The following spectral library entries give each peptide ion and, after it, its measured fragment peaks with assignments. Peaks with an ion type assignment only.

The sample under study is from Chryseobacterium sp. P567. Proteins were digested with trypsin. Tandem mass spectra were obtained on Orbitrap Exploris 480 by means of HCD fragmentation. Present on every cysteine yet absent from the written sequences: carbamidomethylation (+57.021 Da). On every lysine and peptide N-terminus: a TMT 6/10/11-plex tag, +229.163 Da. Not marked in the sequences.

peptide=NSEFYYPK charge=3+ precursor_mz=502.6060
120.0805 14 F immonium
136.0755 100 Y immonium
230.1699 10 whole tag
237.1676 20 y2²⁺
344.2128 3 b1
376.2755 21 y1
403.2502 1 a2
431.2449 3 b2
473.3279 65 y2
532.2921 4 a3
560.2871 32 b3
636.3915 4 y3
679.3604 11 a4
707.3552 42 b4
842.4225 10 a5
870.4172 16 b5
How sure: near certain

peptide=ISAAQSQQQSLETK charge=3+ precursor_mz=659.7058
173.1290 9 int SL-CO
198.0879 9 int QS-H2O
201.1236 10 int SL
216.0977 22 int QS
230.1703 100 whole tag
257.1256 10 int QQ
343.2554 12 b1
376.2758 65 y1
430.2876 10 b2
477.3237 67 y2
501.3235 40 b3
572.3607 74 b4
606.3657 72 y3
672.4259 12 a5
700.4188 72 b5
719.4500 38 y4
769.4442 13 b6-H2O
787.4554 22 b6
788.4689 13 y5-H2O
806.4804 52 y5
897.5013 9 b7-H2O
915.5073 36 b7
916.5229 14 y6-H2O
934.5380 19 y6
1043.5664 15 b8
How sure: near certain

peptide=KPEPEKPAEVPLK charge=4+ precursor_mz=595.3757
227.1022 3 int PE
230.1698 43 whole tag
293.7095 20 y3²⁺
294.2170 39 b1²⁺
298.1392 5 int PAE
376.2751 29 y1
407.2648 37 b3²⁺
466.2961 11 b6³⁺
489.3589 16 y2
520.3121 8 b5²⁺
522.3254 12 b8³⁺
559.4308 3 a1
565.3403 73 b9³⁺
584.3596 6 int PEK
586.4116 100 y3
590.8721 6 precursor-H2O⁴⁺
591.1229 6 precursor-NH3⁴⁺
598.3627 36 b10³⁺
670.4381 8 y8²⁺
685.4805 16 y4
698.9408 9 b6²⁺
782.9842 4 b8²⁺
783.4850 31 y10²⁺
810.4534 6 int PEPEK
813.5222 5 b3
814.5215 8 y5
847.5057 28 b9²⁺
881.4905 5 int PEKPAE
885.5646 3 y6
896.5323 30 y12²⁺
897.0355 43 b10²⁺
982.6107 20 y7
1039.6158 4 b5
How sure: near certain

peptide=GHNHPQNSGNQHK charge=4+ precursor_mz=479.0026
110.0711 100 H immonium
198.1239 5 int PQ-CO
226.1186 19 int PQ
230.1701 33 whole tag
257.1710 21 y2²⁺
269.6507 6 b3²⁺
287.1913 4 b1
312.6867 13 y3-NH3²⁺
338.1797 17 b4²⁺
340.1619 8 int PQN
369.7078 4 y4-NH3²⁺
376.2758 74 y1
396.2562 6 a2
406.7329 5 y5²⁺
413.5533 13 y9³⁺
424.2505 21 b2
450.2498 6 y6²⁺
450.7332 7 b6²⁺
474.7458 10 precursor-NH3⁴⁺
474.9971 4 precursor-NH3⁴⁺ 13C
498.7563 10 b7-H2O²⁺
507.2695 12 y7²⁺
507.7571 11 b7²⁺
510.2974 12 a3
513.3346 36 y2
538.2935 47 b3
542.2681 4 b8-H2O²⁺
551.2733 5 b8²⁺
562.2914 5 y8-H2O²⁺
562.7863 19 y8-NH3²⁺
570.7778 5 b9-H2O²⁺
579.7843 10 b9²⁺
598.2576 5 int PQNSGN
611.3138 10 y9-NH3²⁺
619.8257 18 y9²⁺
624.3654 7 y3-NH3
628.2898 3 b10-NH3²⁺
636.8053 19 b10²⁺
641.3918 3 y3
647.3574 25 a4
658.3251 10 b4-NH3
675.3522 44 b4
692.3185 4 b11-NH3²⁺
700.8367 4 b11²⁺
899.4889 3 y6
1013.5304 5 y7
How sure: near certain